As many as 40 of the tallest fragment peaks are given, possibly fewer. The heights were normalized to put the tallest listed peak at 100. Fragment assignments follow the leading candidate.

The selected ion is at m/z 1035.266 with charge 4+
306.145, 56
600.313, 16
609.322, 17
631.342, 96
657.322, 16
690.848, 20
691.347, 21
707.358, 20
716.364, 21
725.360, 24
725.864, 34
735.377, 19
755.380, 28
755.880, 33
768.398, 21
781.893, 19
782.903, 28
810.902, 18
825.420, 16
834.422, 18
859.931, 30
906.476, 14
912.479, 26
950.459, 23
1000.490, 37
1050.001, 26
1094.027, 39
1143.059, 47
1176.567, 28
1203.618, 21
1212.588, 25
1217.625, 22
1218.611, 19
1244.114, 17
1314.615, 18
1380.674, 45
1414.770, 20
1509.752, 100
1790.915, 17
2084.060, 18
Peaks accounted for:
mz,ion
631.342,y6
768.398,y7 +H
1212.588,y11
657.322,y12^2+ +T
1509.752,y14 +PV
755.380,y14^2+
1000.490,y19^2+
1050.001,y20^2+ +V
1143.059,y22^2+ +VS
306.145,b2 +[+57.0215]-TF
1217.625,b11
609.322,b11^2+
1380.674,b12 +Y
690.848,b12^2+
834.422,b15^2+ +SLS
810.902,y15-NH3^2+
600.313,b11-H2O^2+
725.360,b13-H2O^2+
725.864,b13-NH3^2+
781.893,b14-H2O^2+
825.420,b15-H2O^2+
691.347,b12^2+ iso1
755.880,y14^2+ iso1
Best hit: [+57.0215]-TFPSVRQSSGLYSLSSVVSVTSSSQPVTC[+57.0215]NVAHPATNTK, 0.30

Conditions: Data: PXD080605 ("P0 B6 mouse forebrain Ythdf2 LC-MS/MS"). Organism(s): Mus musculus. Forebrain lysate co-immunoprecipitated with Ythdf2 antibody or IgG on Protein A/G Dynabeads; SDS-PAGE, in-gel reduction, alkylation and trypsin/Lys-C digestion; C18 cleanup; nanoLC (PepMap C18, 50 cm) on a Q Exactive Plus. Sample details: strain: C57BL/6; material: forebrain; time: postnatal day 0; genotype: Mettl14 conditional knockout (Nestin-Cre); treatment: Ythdf2 antibody pull-down; extract: co-immunoprecipitation, in-gel digest. Proteins were proteolysed with trypsin. Acquired on Q Exactive Plus with HCD.